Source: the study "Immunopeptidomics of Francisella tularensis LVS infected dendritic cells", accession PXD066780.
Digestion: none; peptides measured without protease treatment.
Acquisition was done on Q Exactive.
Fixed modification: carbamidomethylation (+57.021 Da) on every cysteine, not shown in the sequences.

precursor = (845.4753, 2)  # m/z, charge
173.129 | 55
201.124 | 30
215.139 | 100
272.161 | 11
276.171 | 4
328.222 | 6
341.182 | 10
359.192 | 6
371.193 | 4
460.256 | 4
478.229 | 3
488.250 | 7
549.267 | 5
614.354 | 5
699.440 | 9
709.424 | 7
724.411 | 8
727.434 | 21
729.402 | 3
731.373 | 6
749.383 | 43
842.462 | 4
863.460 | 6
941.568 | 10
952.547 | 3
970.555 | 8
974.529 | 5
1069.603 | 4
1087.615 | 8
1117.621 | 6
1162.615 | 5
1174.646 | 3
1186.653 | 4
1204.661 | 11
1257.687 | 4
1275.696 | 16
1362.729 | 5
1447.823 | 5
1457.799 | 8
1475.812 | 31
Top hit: SIASFKDPKISTSLPV [0.99]
Modified residues: none
Theoretical neutral mass: 1688.9349 Da
Backbone bonds with an ion: 10 of 15
Protein: Plastin-2 (Lcp1, Q61233)
Taxon: Mus musculus
Measured neutral mass: 1688.936 Da
Stretches of unproven order: S1-I2, F5-D7, P8-K9, P15-V16
Fragment assignments:
215.14 → y(2)
328.22 → y(3)
941.57 → y(9)
201.12 → b(2)
272.16 → b(3)
359.19 → b(4)
749.38 → b(7)
974.53 → b(9)
1087.62 → b(10)
1174.65 → b(11)
1275.70 → b(12)
1362.73 → b(13)
1475.81 → b(14)
341.18 → b(4)-18
488.25 → b(5)-18
731.37 → b(7)-18
1069.60 → b(10)-18
1257.69 → b(12)-18
1457.80 → b(14)-18
729.40 → b(14)-18^2
173.13 → a(2)
1447.82 → a(14)
276.17 → internal FK
478.23 → internal SFKD
614.35 → internal PKISTS